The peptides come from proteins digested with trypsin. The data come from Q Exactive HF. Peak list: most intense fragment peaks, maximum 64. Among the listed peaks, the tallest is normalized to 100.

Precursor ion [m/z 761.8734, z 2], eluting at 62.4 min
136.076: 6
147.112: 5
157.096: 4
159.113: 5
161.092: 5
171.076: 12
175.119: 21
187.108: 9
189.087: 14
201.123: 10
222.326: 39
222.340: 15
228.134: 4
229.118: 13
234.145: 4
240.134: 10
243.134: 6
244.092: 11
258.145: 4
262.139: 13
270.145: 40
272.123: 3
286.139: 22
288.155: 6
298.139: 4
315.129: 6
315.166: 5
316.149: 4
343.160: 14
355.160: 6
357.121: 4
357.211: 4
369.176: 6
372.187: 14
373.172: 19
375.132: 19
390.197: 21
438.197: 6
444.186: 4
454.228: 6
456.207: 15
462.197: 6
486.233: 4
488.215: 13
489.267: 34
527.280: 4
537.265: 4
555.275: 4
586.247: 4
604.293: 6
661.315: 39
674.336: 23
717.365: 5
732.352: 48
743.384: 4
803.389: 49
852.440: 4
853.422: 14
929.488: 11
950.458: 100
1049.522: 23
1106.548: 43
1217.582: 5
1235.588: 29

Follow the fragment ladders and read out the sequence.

The precursor m/z of 761.8734 at charge 2+ translates to a neutral mass of 1521.732 Da.

Reading from the C-terminal end, the y series starts at water plus a proton (19.018):
y1 147.112: +128.094 = K
y2 262.139: +115.027 = D
y3 390.197: +128.058 = Q
y4 489.267: +99.070 = V
y5 604.293: +115.026 = D
y6 661.315: +57.022 = G
y7 732.352: +71.037 = A
y8 803.389: +71.037 = A
y9 950.458: +147.069 = F
y10 1049.522: +99.064 = V
y11 1106.548: +57.026 = G
y12 1235.588: +129.040 = E
Delta (MH+ - last y): 287.15 = a gap consistent with M + R

Here is the b series, read from the N-terminus and starting from a proton (1.007):
b2 189.087: +188.080 = a gap consistent with G + M, or S + T
b3 288.155: +99.068 = V

That gives {188.080}VEGVFAAGDVQDK; these steps do not settle the rest.

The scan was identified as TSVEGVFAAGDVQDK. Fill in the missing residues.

TS accounts for the 188.080 gap (calc. 188.080).
The peptide's calculated mass is 1521.731 Da.

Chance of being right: 0.99
Peak annotations:
147.11 y1 +K
262.14 y2 +D
390.20 y3 +Q
489.27 y4 +V
604.29 y5 +D
661.32 y6 +G
732.35 y7 +A
803.39 y8 +A
950.46 y9 +F
1049.52 y10 +V
1106.55 y11 +G
1235.59 y12 +E
189.09 b2 +TS
288.16 b3 +V
372.19 y3-H2O
373.17 y3-NH3
1217.58 y12-H2O
171.08 b2-H2O
270.15 b3-H2O
456.21 b5-H2O
555.28 b6-H2O
161.09 a2
157.10 int. GV
159.11 int. SV-CO
187.11 int. SV
201.12 int. VE-CO
228.13 int. VQ
229.12 int. VE
244.09 int. QD
272.12 int. GDV
286.14 int. VEG
298.14 int. SVE-H2O
315.13 int. AAGD
316.15 int. SVE
343.16 int. DVQ